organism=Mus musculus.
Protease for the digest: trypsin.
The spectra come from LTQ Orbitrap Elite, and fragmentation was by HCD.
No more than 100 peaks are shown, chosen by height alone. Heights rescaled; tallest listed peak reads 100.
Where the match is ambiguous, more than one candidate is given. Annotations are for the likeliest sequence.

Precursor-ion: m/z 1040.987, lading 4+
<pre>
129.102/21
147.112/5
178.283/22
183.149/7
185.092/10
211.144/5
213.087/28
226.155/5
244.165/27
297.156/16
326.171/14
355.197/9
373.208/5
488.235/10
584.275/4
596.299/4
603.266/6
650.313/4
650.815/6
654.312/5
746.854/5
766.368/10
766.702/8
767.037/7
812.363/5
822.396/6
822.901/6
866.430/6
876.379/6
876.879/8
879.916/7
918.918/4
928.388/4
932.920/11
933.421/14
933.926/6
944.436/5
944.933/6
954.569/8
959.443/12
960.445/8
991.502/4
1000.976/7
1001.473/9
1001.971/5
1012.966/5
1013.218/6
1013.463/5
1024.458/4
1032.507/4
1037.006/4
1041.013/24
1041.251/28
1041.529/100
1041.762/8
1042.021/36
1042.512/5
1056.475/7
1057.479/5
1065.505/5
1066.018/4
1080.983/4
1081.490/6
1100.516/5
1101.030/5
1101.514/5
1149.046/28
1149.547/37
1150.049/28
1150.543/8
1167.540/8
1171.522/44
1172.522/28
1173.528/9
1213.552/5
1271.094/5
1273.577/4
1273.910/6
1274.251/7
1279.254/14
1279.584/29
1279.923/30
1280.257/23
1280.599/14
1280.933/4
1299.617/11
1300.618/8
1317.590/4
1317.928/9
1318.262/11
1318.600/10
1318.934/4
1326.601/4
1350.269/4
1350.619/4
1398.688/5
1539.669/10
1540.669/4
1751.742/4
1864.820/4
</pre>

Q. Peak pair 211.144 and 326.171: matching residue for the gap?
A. The difference is 115.027, which corresponds to aspartate (D), residue mass 115.027.

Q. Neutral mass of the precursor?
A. Evaluating 4 × (m/z − 1.00728) gives 4159.919 Da.

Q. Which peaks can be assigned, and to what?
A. 147.112 y1 +K, 244.165 y2 +P, 373.208 y3 +E, 488.235 y4 +D, 603.266 y5 +D, 959.443 y8 +GWL, 1171.522 y10 +PD, 1299.617 y11 +K, 650.313 y11++, 1398.688 y12 +V, 822.396 y15++ +SSA, 879.916 y16++ +D, 944.436 y17++ +E, 1000.976 y18++ +I, 1100.516 y20++ +AQ, 1149.046 y21++ +P, 766.368 y21+++, 1213.552 y22++ +E, 1279.254 y34+++, 1317.590 y35+++ +D, 211.144 b2 +IP, 326.171 b3 +D, 596.299 b11++, 746.854 b13++ +WD, 1864.820 b16 +ENE, 932.920 b16++, 1080.983 b19++ +PAQ, 129.102 y1-H2O, 226.155 y2-H2O, 355.197 y3-H2O, 1056.475 y9-H2O, 1326.601 y24-NH3++, 183.149 a2, 185.092 int. PD-CO, 213.087 int. PD, 297.156 int. PAQ, 654.312 int. PAQIED, 650.815 y11++ M+1, 766.702 y21+++ M+1, 767.037 y21+++ M+2, 822.901 y15++ M+1, 933.421 b16++ M+1, 933.926 b16++ M+2, 944.933 y17++ M+1, 960.445 y8 M+1, 1001.473 y18++ M+1, 1001.971 y18++ M+2, 1057.479 y9-H2O M+1, 1081.490 b19++ M+1, 1149.547 y21++ M+1, 1150.049 y21++ M+2, 1150.543 y21++ M+3, 1172.522 y10 M+1, 1173.528 y10 M+2, 1279.584 y34+++ M+1, 1279.923 y34+++ M+2, 1280.257 y34+++ M+3, 1300.618 y11 M+1, 1317.928 y35+++ M+1, 1318.262 y35+++ M+2, 1318.600 y35+++ M+3

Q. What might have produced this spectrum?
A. IPDPTAVRPEDWDENEPAQIEDSSAVKPDGWLDDEPK (0.99)

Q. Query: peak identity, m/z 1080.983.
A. The ion b19++ gives the peak at m/z 1080.983; it corresponds to the first 19 residues (IPDPTAVRPEDWDENEPAQ), charge 2+.